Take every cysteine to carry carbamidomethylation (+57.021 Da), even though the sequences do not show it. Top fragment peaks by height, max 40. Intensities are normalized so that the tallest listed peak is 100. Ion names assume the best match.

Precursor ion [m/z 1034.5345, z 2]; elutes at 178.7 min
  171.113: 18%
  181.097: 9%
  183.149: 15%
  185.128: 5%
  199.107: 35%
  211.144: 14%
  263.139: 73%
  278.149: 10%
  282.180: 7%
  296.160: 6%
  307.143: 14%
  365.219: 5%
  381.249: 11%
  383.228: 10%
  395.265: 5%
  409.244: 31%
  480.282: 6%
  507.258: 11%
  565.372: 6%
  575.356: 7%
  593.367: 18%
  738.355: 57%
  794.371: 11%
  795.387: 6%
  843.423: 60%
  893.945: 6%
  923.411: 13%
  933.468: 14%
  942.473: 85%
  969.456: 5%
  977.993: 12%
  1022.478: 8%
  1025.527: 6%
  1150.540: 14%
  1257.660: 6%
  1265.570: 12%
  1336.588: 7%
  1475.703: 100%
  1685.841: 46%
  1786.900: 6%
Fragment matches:
- PT-CO internal, 171.11
- PT-H2O internal, 181.10
- PL-CO internal, 183.15
- b2, 185.13
- PT internal, 199.11
- PL internal, 211.14
- PTP-H2O internal, 278.15
- b3, 282.18
- PTP internal, 296.16
- y2, 307.14
- b4-H2O, 365.22
- b4, 383.23
- PTPL internal, 409.24
- b5, 480.28
- y4, 507.26
- a6, 565.37
- b6-H2O, 575.36
- b6, 593.37
- y13++, 738.36
- y7, 794.37
- y15++, 843.42
- y16++, 893.95
- y8, 923.41
- y17-H2O++, 933.47
- y17++, 942.47
- y18++, 977.99
- y9, 1022.48
- precursor-H2O++, 1025.53
- y10, 1150.54
- b12-NH3, 1257.66
- y11, 1265.57
- y13, 1475.70
- y15, 1685.84
- y16, 1786.90
Sequence: LAPTPLPLDQVESAESLCK, confident
Modifications: only the fixed ones
Calculated mass: 2067.0558 Da
Cleavages seen: 13 of 18
Observed mass: 2067.054 Da
Stretches of unproven order: P7-L8, S13-E15, S16-L17, C18-K19

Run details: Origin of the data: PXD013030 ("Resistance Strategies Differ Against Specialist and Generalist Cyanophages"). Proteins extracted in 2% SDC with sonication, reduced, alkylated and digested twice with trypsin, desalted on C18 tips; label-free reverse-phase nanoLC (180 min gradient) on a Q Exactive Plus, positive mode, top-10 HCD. Proteolysis was carried out with trypsin. Fragmentation type: HCD.